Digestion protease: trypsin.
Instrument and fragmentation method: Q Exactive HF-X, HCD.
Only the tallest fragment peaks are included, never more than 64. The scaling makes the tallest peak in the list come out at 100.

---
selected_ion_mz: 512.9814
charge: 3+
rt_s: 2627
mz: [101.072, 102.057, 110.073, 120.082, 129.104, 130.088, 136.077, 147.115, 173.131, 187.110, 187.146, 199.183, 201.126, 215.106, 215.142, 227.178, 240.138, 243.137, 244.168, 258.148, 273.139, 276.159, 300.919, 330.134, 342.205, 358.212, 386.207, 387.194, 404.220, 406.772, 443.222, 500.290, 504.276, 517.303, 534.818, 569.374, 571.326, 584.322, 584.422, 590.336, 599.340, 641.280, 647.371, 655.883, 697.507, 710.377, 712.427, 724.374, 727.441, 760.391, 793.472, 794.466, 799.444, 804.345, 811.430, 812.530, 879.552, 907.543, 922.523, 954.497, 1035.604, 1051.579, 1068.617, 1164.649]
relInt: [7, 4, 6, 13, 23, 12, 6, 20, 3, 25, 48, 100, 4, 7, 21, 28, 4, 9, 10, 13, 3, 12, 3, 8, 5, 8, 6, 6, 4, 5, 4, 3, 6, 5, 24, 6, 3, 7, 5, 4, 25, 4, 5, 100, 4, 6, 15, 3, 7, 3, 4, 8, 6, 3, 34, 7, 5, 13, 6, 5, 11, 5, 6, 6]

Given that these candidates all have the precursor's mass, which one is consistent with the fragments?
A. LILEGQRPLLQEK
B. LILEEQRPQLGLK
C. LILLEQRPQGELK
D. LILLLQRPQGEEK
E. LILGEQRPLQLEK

A (LILEGQRPLLQEK). b and y ions matched: 11 for A, 7 for B, 5 for C, 6 for D and 9 for E.

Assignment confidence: 0.99
Explained peaks:
imm. Q	101.072
imm. E	102.057
y1-H2O	129.104
y1-NH3	130.088
y1	147.115
a2	199.183
int LE-CO	215.142
b2	227.178
int LE	243.137
y2-H2O	258.148
y2	276.159
y3-H2O	386.207
y3-NH3	387.194
y3	404.220
y4	517.303
y9(2+)	534.818
y10-H2O(2+)	590.336
y10(2+)	599.340
y11-NH3(2+)	647.371
y11(2+)	655.883
y12(2+)	712.427
y6	727.441
b7-NH3	793.472
a8	879.552
b8	907.543
Likely also present: DVDLIKVPK/2 at m/z 513.82, with b2 215.106, y2 244.168, b3 330.134, b4 443.222, y5 584.422, y6 697.507, y7 812.530